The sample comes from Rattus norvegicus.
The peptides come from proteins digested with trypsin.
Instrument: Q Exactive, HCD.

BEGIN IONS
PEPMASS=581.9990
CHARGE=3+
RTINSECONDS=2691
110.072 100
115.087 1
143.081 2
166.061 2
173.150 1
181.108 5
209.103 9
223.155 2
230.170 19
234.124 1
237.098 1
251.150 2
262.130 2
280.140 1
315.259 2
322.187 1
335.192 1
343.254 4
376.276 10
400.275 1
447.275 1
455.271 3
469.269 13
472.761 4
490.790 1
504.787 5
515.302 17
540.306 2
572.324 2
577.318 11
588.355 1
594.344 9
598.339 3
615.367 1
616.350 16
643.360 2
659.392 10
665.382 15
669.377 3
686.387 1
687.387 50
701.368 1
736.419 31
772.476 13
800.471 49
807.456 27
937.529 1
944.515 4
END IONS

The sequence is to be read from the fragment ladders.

Precursor m/z = 581.9990, charge = 3+, neutral mass = 1742.975 Da.

The y series is read from the C-terminus and starts from water plus a proton (19.018):
y1 376.276: +357.258 = K(+229.16)
y ion 594.344: +218.068 = possibly A + M(+15.99), or M + S
y ion 665.382: +71.038 = A
y ion 736.419: +71.037 = A
y ion 807.456: +71.037 = A
y ion 944.515: +137.059 = H
Taking the last y ion from MH+ leaves 799.47 = a gap, not read here

b ladder, read from the N-terminal end, beginning with a proton (1.007):
b1 343.254: +342.247 = L/I with the terminal +229.16
b2 400.275: +57.021 = G
b3 515.302: +115.027 = D
b4 616.350: +101.048 = T
b5 687.387: +71.037 = A
b6 800.471: +113.084 = L/I
b7 937.529: +137.058 = H

Sequence with mass gaps: [+229.1629]-LGDTALHAAA[218.068 Da]K[+229.1629]. L is written for L/I.

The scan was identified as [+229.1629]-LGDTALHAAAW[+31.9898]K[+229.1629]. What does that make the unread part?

218.068 = W[+31.9898] (calculated 218.069)
Calculated mass 1742.972 Da; observed 1742.975 Da.

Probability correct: 0.90
Peaks accounted for:
- 110.072: imm. H
- 115.087: internal AA-CO
- 143.081: internal AA
- 181.108: internal HA-CO
- 209.103: internal HA
- 223.155: internal LH-CO
- 230.170: cleaved tag
- 251.150: internal LH
- 280.140: internal HAA
- 315.259: a1
- 322.187: internal ALH
- 343.254: b1
- 376.276: y1
- 400.275: b2
- 469.269: b7²⁺
- 472.761: y6²⁺
- 504.787: b8²⁺
- 515.302: b3
- 540.306: b9²⁺
- 577.318: y2-NH3
- 588.355: a4
- 594.344: y2
- 598.339: b4-H2O
- 616.350: b4
- 659.392: a5
- 665.382: y3
- 669.377: b5-H2O
- 687.387: b5
- 701.368: y11²⁺
- 736.419: y4
- 772.476: a6
- 800.471: b6
- 807.456: y5
- 937.529: b7
- 944.515: y6